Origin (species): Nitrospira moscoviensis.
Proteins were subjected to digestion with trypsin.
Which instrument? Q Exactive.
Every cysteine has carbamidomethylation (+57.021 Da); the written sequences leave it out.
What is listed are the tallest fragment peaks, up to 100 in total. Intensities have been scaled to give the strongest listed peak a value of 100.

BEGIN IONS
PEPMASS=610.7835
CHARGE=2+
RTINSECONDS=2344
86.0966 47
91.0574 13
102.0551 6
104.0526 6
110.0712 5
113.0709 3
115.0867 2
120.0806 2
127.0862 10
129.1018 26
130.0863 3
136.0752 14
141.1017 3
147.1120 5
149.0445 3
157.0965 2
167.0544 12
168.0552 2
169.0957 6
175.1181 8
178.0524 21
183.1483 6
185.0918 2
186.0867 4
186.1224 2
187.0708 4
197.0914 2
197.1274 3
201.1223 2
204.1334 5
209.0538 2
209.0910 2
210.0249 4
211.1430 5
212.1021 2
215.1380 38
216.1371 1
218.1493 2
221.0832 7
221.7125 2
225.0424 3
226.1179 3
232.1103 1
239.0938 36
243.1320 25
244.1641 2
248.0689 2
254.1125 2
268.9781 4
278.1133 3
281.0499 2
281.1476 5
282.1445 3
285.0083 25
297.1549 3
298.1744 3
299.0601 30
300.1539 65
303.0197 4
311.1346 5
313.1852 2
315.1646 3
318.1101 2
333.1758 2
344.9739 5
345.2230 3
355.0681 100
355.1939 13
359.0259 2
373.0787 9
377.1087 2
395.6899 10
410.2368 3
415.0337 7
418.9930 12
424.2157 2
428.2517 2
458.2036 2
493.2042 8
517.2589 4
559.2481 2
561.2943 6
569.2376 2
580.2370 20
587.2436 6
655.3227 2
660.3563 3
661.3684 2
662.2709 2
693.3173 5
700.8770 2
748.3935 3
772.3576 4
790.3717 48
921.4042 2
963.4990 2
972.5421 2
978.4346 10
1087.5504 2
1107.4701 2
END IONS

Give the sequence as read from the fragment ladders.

The uncharged mass of the precursor at m/z 610.7835 (2+) is 1219.552 Da.

From the C-terminus, the y series, with water plus one proton (19.018) as its origin:
y1 147.1120: +128.0942 = K
y2 204.1334: +57.0214 = G
y3 333.1758: +129.0424 = E
y4 493.2042: +160.0284 = C(+57.02)
y5 580.2370: +87.0328 = S
y6 693.3173: +113.0803 = L/I
y7 790.3717: +97.0544 = P
y8 921.4042: +131.0325 = M
y9 978.4346: +57.0304 = G
y10 1107.4701: +129.0355 = E
The whole peptide (MH+) lies 113.09 above the last y ion, matching L/I

b series from the N-terminal end, starting value H+ (1.007):
b2 243.1320: +242.1247 = tentatively E + L/I, or K + N, order unknown
b3 300.1539: +57.0219 = G

Record: peptide LEGMPLSCEGK, matched; mass 1219.558 Da, calculated. The steps do not tell L from I, so the letters chosen there are not shown by the ladders.

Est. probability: 0.99
Peak identities: 86.10 Imm-L/I; 102.06 Imm-E; 104.05 Imm-M; 129.10 y1-H2O; 130.09 y1-NH3; 147.11 y1; 186.12 y2-H2O; 204.13 y2; 215.14 a2; 243.13 b2; 282.14 b3-H2O; 298.17 internal PLS; 300.15 b3; 315.16 y3-H2O; 318.11 internal EGM; 333.18 y3; 377.11 internal SCE; 395.69 y7²⁺; 458.20 internal PLSC; 493.20 y4; 580.24 y5; 587.24 internal PLSCE; 693.32 y6; 772.36 y7-H2O; 790.37 y7; 921.40 y8; 978.43 y9; 1107.47 y10